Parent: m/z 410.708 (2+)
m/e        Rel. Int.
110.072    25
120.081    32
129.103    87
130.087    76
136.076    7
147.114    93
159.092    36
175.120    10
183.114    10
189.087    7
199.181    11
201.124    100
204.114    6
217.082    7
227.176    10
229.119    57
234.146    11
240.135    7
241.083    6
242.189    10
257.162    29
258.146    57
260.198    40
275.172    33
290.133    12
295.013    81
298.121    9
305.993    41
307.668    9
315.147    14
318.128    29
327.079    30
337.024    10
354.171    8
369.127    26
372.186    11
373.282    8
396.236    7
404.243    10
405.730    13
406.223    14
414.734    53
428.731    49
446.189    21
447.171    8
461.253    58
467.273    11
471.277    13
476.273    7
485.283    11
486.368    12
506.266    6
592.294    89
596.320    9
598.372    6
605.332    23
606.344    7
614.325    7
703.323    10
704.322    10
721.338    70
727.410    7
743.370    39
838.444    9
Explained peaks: y_1+ +K (147.114), y_2+ +Q (275.172), y_3+ +W (461.253), y_4+ +M (592.294), y_5+ +E (721.338), b_2+ +VE (229.119), y_1-H2O+ (129.103), y_1-NH3+ (130.087), y_2-H2O+ (257.162), y_2-NH3+ (258.146), y_5-H2O+ (703.323), a_2+ (201.124), int(MW-CO) (290.133), int(WQ) (315.147), int(MW) (318.128), int(MWQ) (446.189), int(EMW) (447.171), immonium W (159.092)
Match: VEMWQK [very high]
Modifications: none | Molecular formula: C37H57N9O10S | From protein: Protein tyrosine phosphatase domain-containing protein 1 (PTPDC1, A2A3K4) | Taxon: Homo sapiens | Neutral mass: 819.401 Da | Stretches of unproven order: none

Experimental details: Species of origin: Homo sapiens. Cleaved with trypsin. MS2 fragmentation method: HCD.